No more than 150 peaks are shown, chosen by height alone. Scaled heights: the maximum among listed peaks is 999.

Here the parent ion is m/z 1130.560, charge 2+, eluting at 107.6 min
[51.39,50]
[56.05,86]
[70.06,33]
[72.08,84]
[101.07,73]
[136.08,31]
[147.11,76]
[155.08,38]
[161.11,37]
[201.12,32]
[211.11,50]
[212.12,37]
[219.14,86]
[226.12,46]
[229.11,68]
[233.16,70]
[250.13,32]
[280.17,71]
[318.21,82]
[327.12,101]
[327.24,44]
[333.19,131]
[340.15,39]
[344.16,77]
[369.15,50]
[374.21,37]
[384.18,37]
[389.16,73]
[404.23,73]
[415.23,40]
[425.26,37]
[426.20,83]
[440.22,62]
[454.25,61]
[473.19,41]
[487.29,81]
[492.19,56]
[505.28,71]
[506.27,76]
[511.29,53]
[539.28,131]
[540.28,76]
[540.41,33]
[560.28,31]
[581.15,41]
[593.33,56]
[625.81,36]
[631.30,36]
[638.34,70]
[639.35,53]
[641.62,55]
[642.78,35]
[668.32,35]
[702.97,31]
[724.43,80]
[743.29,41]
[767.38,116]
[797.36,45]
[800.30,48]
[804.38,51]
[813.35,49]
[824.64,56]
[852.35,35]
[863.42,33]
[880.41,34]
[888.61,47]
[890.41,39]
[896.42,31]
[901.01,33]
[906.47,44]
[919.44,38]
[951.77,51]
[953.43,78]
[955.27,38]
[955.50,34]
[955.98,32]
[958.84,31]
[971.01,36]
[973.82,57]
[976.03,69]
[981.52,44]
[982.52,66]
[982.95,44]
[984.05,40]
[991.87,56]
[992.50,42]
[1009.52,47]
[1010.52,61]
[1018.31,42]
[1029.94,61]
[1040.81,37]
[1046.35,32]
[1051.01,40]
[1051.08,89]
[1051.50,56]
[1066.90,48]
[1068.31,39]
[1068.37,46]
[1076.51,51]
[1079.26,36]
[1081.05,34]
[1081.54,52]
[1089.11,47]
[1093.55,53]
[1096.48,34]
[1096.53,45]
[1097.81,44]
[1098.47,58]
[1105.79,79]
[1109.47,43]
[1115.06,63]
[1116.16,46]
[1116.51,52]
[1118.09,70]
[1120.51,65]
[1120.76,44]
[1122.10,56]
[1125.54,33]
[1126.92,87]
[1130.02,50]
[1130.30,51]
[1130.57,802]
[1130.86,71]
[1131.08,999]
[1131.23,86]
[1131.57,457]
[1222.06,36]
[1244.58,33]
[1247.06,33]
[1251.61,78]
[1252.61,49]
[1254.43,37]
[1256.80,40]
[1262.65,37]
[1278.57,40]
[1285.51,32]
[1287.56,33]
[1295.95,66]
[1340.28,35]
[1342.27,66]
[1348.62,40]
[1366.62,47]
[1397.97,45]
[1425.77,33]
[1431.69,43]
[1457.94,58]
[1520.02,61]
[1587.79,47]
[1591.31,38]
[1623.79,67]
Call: VPNDLVEEISATSSEAITAWK
Estimated confidence: strong
Other contenders: none close
Chemical formula: C99H158N24O36
Calculated mass: 2259.1271 Da
Matched intensity: 22%
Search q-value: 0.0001
Taxon: Haloferax mediterranei
Measured neutral mass: 2259.105 Da
Fragment ions: 147.11 -> y1, 333.19 -> y2, 404.23 -> y3, 505.28 -> y4, 992.50 -> y9, 1093.55 -> y10, 1251.61 -> y12, 1081.05 -> y20^2+, 426.20 -> b4, 539.28 -> b5, 767.38 -> b7, 896.42 -> b8, 1009.52 -> b9, 1096.53 -> b10, 1076.51 -> y10-NH3, 511.29 -> a5, 981.52 -> a9, 1130.57 -> precursor^2+, 70.06 -> immonium P, 72.08 -> immonium V, 540.28 -> b5 isotope, 1252.61 -> y12 isotope

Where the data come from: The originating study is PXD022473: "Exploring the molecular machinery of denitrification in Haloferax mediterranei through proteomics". Organism: Haloferax mediterranei ATCC 33500. The sample: strain: R-4 (ATCC 33500); material: membrane fraction (detergent micelles); genotype: wild type; treatment: anaerobic with 50 mM nitrate (denitrifying); time: 6 days anaerobic incubation; medium: 20% salt water with 0.5% yeast extract; extract: Triton X-100 solubilised membrane proteins; method: reversed-phase peptide LC, positive ESI QTOF, Auto MS/MS. Proteolysis was carried out with trypsin. Peptide fragmentation: CID.